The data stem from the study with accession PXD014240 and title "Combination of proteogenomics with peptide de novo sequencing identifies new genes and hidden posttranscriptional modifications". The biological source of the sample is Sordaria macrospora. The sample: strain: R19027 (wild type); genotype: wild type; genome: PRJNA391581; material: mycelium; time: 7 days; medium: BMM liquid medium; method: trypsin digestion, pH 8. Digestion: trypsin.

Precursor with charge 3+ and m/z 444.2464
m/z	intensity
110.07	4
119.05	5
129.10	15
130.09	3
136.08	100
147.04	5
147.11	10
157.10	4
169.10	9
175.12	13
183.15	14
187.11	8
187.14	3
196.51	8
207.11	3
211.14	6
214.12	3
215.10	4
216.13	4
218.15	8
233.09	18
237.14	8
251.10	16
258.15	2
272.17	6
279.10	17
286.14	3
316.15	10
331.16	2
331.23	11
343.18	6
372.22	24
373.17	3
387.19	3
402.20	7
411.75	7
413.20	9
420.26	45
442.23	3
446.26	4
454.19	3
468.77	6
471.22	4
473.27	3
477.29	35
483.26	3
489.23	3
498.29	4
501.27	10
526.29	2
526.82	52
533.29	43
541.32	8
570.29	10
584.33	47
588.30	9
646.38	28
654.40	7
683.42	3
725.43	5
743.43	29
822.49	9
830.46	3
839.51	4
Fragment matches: 175.12 is y1 +R, 420.26 is y7^2, 477.29 is y8^2 +N, 526.82 is y9^2 +V, 584.33 is y10^2 +D, 279.10 is b2 +YD, 541.32 is y4-17, 654.40 is y5-17, 822.49 is y7-17, 411.75 is y7-17^2, 468.77 is y8-17^2, 251.10 is a2, 169.10 is internal PA, 187.11 is internal DV-28, 214.12 is internal VN, 215.10 is internal DV, 136.08 is immonium Y
Peptide: YDVNPAIINRR
Confidence: very high, 99%
Mods: none
Formula: C58H95N19O17
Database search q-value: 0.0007
From protein: Glycogen debranching enzyme (SMACR_01428, A0A8S8ZXT7)
Location: 1364-1374
Order not shown by the fragments: P5-R10